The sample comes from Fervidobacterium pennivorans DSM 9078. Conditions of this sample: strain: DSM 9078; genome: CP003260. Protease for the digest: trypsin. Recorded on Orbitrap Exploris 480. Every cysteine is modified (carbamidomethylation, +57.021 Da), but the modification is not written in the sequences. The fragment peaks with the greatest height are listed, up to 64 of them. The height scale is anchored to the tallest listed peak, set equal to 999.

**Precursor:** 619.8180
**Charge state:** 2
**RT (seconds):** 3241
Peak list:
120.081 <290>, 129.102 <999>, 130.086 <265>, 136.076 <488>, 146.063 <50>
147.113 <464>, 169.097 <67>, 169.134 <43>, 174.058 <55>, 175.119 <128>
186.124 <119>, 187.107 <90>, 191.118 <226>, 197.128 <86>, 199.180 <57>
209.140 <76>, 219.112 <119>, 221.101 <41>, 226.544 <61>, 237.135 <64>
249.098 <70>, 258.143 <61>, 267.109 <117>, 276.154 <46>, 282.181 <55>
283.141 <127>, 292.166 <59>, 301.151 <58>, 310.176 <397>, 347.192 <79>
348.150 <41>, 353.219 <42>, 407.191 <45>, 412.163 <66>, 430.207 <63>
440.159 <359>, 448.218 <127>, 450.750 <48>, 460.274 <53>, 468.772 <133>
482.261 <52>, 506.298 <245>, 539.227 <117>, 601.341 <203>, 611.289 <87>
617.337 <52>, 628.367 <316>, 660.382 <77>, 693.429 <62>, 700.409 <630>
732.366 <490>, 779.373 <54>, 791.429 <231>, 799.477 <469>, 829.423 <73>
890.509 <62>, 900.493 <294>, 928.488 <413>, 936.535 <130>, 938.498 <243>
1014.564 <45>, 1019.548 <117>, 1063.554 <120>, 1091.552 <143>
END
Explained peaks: 175.12 = y1; 601.34 = y5; 700.41 = y6; 799.48 = y7; 936.54 = y8; 468.77 = y8++; 174.06 = b1; 440.16 = b3; 539.23 = b4; 146.06 = a1; 412.16 = a3
Match: (+42.01)-MEHVVNAQLR (confident)
Modified residues: acetylation on the N-terminus
Calculated mass: 1237.6237 Da
Intensity explained: 22%
Bond coverage: 6 of 9
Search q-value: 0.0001